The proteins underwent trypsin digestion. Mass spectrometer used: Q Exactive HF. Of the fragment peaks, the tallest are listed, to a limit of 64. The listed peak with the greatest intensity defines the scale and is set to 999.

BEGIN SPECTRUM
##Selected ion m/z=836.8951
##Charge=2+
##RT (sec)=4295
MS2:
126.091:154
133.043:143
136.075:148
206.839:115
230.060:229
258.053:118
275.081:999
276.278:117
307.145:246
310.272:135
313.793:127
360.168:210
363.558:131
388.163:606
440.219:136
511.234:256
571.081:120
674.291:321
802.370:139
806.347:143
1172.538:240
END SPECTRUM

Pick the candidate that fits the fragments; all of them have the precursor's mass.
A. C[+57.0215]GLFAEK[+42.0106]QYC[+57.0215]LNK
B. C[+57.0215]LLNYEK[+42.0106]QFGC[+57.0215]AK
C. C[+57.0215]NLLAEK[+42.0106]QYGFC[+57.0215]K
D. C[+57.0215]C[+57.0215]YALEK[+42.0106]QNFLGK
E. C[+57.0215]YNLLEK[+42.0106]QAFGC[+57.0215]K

C[+57.0215]NLLAEK[+42.0106]QYGFC[+57.0215]K, listed as C. b and y ion matches: 0 for A, 1 for B, 7 for C, 0 for D and 2 for E.

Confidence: 99%
Peak annotations: 126.091 -> imm K(ac)-17; 133.043 -> a1; 136.075 -> imm Y; 258.053 -> b2-17; 275.081 -> b2; 307.145 -> y2; 360.168 -> a3; 388.163 -> b3; 511.234 -> y4; 674.291 -> y5; 802.370 -> y6; 1172.538 -> y9